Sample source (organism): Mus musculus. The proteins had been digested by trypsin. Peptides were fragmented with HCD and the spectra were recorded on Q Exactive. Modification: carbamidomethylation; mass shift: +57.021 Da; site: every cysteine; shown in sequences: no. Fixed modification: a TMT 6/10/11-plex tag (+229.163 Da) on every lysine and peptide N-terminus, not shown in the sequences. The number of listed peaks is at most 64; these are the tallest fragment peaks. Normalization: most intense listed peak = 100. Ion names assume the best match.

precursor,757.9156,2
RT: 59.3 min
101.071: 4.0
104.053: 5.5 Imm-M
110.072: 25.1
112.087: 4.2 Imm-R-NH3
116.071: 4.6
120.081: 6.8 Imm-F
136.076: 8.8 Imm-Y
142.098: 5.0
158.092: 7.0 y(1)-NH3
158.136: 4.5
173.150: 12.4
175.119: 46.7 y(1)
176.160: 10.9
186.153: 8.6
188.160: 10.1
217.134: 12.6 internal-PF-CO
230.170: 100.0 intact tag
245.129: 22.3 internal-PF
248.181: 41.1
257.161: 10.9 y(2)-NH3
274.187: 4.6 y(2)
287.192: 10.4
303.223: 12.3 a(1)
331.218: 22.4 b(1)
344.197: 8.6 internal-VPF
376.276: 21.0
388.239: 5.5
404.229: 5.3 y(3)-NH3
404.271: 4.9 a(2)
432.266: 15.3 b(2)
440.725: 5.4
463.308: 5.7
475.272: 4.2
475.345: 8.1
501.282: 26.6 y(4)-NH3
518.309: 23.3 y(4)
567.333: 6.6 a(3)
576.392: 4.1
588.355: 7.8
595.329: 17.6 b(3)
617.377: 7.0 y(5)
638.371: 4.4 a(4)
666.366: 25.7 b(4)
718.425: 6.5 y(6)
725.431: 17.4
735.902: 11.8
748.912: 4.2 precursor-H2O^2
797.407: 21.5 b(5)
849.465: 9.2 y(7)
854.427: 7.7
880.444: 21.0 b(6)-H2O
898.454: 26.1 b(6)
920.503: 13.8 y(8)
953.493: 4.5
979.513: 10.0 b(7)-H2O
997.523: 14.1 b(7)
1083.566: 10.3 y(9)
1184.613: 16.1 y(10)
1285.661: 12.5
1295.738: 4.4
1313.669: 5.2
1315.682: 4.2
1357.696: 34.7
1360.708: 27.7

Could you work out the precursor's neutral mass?
By the relation M = (m/z − 1.00728) × 2, M is 1513.817 Da.

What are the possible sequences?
{"TTYAMTVPFVR": "high, 99%"}

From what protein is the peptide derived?
Trifunctional enzyme subunit alpha, mitochondrial (Hadha, Q8BMS1), residues 269 to 279.

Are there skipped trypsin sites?
No site was missed.